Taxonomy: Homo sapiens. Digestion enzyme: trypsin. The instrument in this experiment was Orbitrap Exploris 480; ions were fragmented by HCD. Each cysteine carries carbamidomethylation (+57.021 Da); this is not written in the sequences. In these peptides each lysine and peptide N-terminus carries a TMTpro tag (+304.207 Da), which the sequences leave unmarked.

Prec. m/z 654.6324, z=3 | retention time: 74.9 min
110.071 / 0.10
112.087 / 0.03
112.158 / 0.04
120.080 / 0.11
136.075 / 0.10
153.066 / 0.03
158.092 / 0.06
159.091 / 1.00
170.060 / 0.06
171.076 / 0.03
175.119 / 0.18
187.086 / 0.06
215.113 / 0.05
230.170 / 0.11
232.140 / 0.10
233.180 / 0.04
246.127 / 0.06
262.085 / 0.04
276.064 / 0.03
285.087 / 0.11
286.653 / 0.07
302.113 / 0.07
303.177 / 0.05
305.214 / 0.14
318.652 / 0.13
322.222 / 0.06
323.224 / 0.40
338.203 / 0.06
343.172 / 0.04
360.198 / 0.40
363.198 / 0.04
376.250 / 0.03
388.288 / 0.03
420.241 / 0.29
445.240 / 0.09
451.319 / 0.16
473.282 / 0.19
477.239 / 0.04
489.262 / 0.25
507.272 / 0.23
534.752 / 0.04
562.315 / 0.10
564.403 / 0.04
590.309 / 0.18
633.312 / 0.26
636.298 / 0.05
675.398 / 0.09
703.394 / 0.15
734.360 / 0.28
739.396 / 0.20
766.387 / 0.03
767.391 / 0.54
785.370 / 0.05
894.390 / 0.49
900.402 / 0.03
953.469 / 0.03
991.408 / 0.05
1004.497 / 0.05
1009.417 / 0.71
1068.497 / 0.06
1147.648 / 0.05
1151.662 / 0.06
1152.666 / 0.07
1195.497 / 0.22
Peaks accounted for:
y1 +R: 175.119
y2 +G: 232.140
y3 +A: 303.177
y4 +G: 360.198
y5 +I: 473.282
y6 +C: 633.312
y7 +T: 734.360
y8 +C: 894.390
y9 +D: 1009.417
y10 +W: 1195.497
b1 +D: 420.241
b2 +S: 507.272
b4 +M[Oxidation]I: 767.391
b5 +W: 953.469
b6 +D: 1068.497
y1-NH3: 158.092
y2-NH3: 215.113
y4-NH3: 343.172
y9-H2O: 991.408
b2-H2O: 489.262
b3-CH4SO: 590.309
b3-H2O: 636.298
b4-CH4SO: 703.394
b6-CH4SO: 1004.497
a4: 739.396
internal-CT: 262.085
internal-DC: 276.064
internal-WD: 302.113
Imm-R-NH3: 112.087
Imm-W: 159.091
intact tag: 305.214
First choice: DSM[Oxidation]IWDCTCIGAGR
Reliability: 99%
PTMs: oxidation on M3
Error: -0.6 ppm
Explained intensity: 72%
Backbone bonds with an ion: 12 of 13
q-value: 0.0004
Protein match: Fibronectin (FN1, P02751)
Position in protein: 117-130
Protein's organism: Homo sapiens
Precursor neutral mass: 1960.875 Da
Residues whose order the peaks leave open: M3-I4